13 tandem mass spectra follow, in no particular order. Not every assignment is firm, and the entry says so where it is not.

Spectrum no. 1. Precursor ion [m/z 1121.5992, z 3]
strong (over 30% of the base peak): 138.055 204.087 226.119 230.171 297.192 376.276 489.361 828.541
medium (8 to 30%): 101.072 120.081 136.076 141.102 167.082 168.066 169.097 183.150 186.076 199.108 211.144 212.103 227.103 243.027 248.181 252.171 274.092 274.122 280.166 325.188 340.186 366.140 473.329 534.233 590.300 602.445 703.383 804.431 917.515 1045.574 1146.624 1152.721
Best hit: none found
Neutral mass: 3361.776 Da

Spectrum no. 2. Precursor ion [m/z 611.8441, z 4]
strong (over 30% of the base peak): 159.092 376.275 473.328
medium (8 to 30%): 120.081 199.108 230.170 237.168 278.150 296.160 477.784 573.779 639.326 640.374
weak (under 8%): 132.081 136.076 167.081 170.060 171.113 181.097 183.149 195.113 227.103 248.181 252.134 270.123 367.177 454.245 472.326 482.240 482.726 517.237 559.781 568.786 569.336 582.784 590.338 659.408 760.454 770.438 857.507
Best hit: (tmt)-RNSAPES(ph)ILLVPPTWPK(tmt) with an M+1 precursor 50%; (tmt)-RNS(ph)APESILLVPPTWPK(tmt) with an M+1 precursor 45%
Organism: Homo sapiens
Neutral mass: 2443.347 Da (M+1 peak)
Matched peaks, assuming the first:
m/z 159.09: immonium W
m/z 171.11: internal PT-CO
m/z 181.10: internal PT-H2O
m/z 195.11: internal PP
m/z 199.11: internal PT
m/z 227.10: internal PE
m/z 230.17: tag ion
m/z 237.17: y2++
m/z 278.15: internal PPT-H2O
m/z 296.16: internal PPT
m/z 376.28: y1+
m/z 473.33: y2+
m/z 477.78: y6++
m/z 482.24: internal PPTW
m/z 517.24: b7-H2O++
m/z 569.34: b3-H2O+
m/z 573.78: b8-H2O++
m/z 582.78: b8++
m/z 590.34: b9-H3PO4++
m/z 639.33: b9++
m/z 640.37: b4-H2O+
m/z 659.41: y3+
m/z 760.45: y4+
m/z 857.51: y5+

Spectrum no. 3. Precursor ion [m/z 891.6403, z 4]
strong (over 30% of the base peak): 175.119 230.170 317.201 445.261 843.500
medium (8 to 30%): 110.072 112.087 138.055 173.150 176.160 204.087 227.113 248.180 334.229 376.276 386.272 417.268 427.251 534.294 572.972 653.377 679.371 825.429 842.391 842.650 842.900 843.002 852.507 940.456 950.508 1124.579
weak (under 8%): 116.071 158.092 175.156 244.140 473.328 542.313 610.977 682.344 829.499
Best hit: no reliable match
Neutral mass: 3562.532 Da

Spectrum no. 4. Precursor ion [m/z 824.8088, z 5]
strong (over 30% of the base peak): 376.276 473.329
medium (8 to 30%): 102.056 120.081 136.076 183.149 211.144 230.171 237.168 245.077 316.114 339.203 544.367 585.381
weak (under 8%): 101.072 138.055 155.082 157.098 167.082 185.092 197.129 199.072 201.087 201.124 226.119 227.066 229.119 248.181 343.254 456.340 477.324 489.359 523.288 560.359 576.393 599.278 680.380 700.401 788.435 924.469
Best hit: unassigned
Neutral mass: 4119.008 Da

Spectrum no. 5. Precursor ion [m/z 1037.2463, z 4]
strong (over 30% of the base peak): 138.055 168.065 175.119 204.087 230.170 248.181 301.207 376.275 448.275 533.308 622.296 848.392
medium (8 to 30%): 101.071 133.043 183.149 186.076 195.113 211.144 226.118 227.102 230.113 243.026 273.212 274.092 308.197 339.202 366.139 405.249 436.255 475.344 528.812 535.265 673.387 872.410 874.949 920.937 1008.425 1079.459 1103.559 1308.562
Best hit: no reliable match
Neutral mass: 4144.956 Da

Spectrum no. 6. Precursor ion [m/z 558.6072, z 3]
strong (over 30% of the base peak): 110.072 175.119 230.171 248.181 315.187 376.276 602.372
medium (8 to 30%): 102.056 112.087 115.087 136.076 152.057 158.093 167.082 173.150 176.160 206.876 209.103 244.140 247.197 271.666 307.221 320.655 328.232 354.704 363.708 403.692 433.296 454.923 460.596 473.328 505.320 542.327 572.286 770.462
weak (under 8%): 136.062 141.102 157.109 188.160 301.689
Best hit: (tmt)-SRS(ph)PS(ph)PAPEK(tmt) 60%; (tmt)-S(ph)RSPS(ph)PAPEK(tmt) 40%
Organism: Homo sapiens
Neutral mass: 1672.800 Da
Matched peaks, assuming the first:
m/z 102.06: immonium E
m/z 112.09: immonium R-NH3
m/z 230.17: tag ion
m/z 271.67: b3-H3PO4++
m/z 301.69: y3++
m/z 320.66: b3++
m/z 376.28: y1+
m/z 403.69: b5-H3PO4++
m/z 505.32: y2+
m/z 542.33: b3-H3PO4+
m/z 602.37: y3+
m/z 770.46: y5+

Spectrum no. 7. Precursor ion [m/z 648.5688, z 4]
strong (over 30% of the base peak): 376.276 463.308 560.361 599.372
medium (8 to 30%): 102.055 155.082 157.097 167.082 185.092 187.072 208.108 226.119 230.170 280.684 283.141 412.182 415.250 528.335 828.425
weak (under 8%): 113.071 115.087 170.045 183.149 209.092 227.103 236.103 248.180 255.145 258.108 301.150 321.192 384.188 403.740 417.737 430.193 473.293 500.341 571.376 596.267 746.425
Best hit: unidentified
Neutral mass: 2590.246 Da

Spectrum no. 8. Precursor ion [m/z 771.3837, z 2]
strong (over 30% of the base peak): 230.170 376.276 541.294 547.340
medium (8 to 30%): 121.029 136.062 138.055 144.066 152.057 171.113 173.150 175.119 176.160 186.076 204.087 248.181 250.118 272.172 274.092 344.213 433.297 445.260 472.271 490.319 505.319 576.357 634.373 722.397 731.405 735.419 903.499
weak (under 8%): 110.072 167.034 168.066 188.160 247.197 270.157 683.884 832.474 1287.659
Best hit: (tmt)-NQS(ph)PTEAEK(tmt) 99%
Monoisotopic mass: 1540.7540 Da
Intensity explained: 43%
Organism: Homo sapiens
Neutral mass: 1540.753 Da
Matched peaks:
m/z 230.17: tag ion
m/z 344.21: b1+
m/z 376.28: y1+
m/z 472.27: b2+
m/z 505.32: y2+
m/z 541.29: b3-H3PO4+
m/z 576.36: y3+
m/z 722.40: precursor-H3PO4++
m/z 903.50: y6+

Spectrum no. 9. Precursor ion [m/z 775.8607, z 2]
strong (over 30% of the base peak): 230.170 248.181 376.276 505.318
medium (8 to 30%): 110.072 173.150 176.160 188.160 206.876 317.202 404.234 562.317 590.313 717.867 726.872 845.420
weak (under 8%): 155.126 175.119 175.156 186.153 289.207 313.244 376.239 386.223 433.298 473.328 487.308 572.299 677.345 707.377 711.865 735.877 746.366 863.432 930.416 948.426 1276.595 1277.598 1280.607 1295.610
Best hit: (tmt)-SSWSS(ph)SDEK(tmt) 95%
Monoisotopic mass: 1549.7067 Da
Intensity explained: 63%
Organism: Homo sapiens
Neutral mass: 1549.707 Da
Matched peaks:
m/z 230.17: tag ion
m/z 289.21: a1+
m/z 317.20: b1+
m/z 376.24: a2+
m/z 376.28: y1+
m/z 386.22: b2-H2O+
m/z 404.23: b2+
m/z 487.31: y2-H2O+
m/z 505.32: y2+
m/z 562.32: a3+
m/z 572.30: b3-H2O+
m/z 590.31: b3+
m/z 677.35: b4+
m/z 707.38: y4+
m/z 726.87: precursor-H3PO4++
m/z 746.37: b5-H3PO4+
m/z 863.43: y6-H3PO4+
m/z 948.43: b7-H3PO4+

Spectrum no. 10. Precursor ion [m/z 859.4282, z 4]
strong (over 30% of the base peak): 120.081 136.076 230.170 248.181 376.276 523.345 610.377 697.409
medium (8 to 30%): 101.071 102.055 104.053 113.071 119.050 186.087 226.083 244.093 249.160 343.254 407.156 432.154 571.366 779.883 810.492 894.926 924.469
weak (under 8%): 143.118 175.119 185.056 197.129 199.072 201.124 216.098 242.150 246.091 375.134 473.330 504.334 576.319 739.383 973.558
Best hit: unidentified
Neutral mass: 3433.684 Da

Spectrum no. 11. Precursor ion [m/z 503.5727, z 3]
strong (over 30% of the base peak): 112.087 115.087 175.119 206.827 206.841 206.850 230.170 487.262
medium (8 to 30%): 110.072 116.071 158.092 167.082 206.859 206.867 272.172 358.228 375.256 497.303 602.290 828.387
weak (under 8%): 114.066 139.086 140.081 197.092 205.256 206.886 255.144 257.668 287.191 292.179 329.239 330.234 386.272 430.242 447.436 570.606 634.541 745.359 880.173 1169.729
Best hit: (tmt)-GARS(ph)PEDGPSAR 99%
Monoisotopic mass: 1507.6983 Da
Intensity explained: 52%
Organism: Homo sapiens
Neutral mass: 1507.696 Da
Matched peaks:
m/z 112.09: immonium R-NH3
m/z 158.09: y1-NH3+
m/z 175.12: y1+
m/z 230.17: tag ion
m/z 257.67: b3++
m/z 287.19: b1+
m/z 292.18: b4-H3PO4++
m/z 330.23: a2+
m/z 358.23: b2+
m/z 430.24: y4+
m/z 487.26: y5+
m/z 497.30: b3-NH3+
m/z 602.29: y6+
m/z 828.39: y8+

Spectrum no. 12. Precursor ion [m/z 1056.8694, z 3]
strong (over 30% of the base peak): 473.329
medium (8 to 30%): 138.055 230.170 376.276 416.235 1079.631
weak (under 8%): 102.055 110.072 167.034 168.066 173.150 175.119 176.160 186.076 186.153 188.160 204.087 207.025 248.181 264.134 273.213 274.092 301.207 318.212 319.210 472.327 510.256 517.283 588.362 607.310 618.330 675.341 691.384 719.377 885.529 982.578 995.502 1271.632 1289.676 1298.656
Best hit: no confident match
Neutral mass: 3167.586 Da

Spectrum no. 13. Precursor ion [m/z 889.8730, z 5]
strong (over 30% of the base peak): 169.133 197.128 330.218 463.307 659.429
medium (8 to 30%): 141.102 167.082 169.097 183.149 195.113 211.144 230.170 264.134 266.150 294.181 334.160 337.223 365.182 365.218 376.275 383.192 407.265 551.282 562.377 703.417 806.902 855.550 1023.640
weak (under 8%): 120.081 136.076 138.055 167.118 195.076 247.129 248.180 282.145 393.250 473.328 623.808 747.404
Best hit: no confident match
Neutral mass: 4444.329 Da

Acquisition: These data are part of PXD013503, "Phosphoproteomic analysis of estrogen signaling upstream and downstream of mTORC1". The biological material was derived from Homo sapiens. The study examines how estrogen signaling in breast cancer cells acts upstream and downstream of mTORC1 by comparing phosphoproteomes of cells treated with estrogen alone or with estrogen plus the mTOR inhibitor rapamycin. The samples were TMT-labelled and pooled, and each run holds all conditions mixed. MS/MS acquired on Q Exactive.